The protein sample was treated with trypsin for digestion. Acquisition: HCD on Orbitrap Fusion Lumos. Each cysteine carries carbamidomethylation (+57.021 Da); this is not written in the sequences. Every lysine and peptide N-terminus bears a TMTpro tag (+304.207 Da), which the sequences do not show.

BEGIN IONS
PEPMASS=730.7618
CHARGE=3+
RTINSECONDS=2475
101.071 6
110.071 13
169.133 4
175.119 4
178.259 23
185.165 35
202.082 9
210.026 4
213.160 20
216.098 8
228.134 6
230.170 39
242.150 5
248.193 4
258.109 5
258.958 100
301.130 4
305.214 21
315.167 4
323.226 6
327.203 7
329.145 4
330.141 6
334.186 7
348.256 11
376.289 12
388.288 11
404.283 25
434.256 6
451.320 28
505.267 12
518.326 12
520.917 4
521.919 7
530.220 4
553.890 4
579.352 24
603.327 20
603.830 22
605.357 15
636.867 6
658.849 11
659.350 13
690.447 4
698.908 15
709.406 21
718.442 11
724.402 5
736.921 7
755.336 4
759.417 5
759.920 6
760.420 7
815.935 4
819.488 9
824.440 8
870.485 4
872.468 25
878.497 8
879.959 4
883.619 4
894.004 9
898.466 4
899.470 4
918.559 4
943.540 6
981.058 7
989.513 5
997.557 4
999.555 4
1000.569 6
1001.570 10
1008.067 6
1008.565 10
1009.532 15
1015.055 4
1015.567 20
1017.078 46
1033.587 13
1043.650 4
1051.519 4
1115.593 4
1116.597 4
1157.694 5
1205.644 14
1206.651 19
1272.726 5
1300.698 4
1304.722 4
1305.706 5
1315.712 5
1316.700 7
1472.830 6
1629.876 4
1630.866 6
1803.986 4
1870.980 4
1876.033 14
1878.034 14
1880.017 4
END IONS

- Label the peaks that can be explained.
  305.21 is intact tag | 315.17 is NSI internal | 329.15 is VDN internal | 376.29 is a1 | 404.28 is b1 | 451.32 is y1 | 518.33 is b2 | 579.35 is y4^2 | 605.36 is b3 | 636.87 is y5^2 | 690.45 is a4 | 718.44 is b4 | 736.92 is y7^2 | 819.49 is b5 | 870.49 is b10^2 | 883.62 is y2 | 894.00 is y10^2 | 918.56 is b6 | 1015.57 is b7-H2O | 1033.59 is b7 | 1043.65 is y3 | 1157.69 is y4 | 1272.73 is y5 | 1472.83 is y7

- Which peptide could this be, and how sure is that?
  VNSITVDNCKK
Match confidence: very strong

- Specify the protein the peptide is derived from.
  Adenylyl cyclase-associated protein 2 (Cap2, Q9CYT6), residues 369 to 379.

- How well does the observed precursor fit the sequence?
  Error -1.1 ppm vs. calculated m/z 730.7626.

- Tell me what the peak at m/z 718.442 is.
  The signal at m/z 718.442 is annotated b4: the first 4 residues (VNSI), charge 1+.

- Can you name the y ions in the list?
  y1, y2, y3, y4, y5, y7 and y10.